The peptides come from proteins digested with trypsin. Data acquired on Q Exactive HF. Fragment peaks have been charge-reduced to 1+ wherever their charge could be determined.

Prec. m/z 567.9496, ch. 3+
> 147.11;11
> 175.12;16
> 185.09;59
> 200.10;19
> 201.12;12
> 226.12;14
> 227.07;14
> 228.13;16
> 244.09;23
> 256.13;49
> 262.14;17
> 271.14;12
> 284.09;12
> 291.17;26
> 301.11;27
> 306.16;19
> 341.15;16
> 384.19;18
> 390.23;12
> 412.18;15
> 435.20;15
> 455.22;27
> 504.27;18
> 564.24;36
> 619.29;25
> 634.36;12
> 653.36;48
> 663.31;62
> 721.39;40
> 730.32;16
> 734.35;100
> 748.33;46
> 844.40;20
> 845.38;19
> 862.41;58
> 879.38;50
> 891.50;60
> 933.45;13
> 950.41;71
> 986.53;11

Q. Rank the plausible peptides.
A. IKAPQDVAMEDLEDK
Confidence: almost certain

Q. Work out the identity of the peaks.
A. 147.11 y1+ | 262.14 y2+ | 341.15 PQD internal | 412.18 APQD internal | 504.27 y4+ | 619.29 y5+ | 653.36 b6+ | 730.32 y6-H2O+ | 748.33 y6+ | 879.38 y7+ | 950.41 y8+

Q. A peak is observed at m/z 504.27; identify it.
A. Peak at m/z 504.27, assigned y4+: the last 4 residues (LEDK), charge 1+.

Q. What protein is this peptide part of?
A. Uncharacterized protein C11orf98 homolog (Q9D937), residues 108 to 122.

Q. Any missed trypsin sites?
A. 1 (after K2).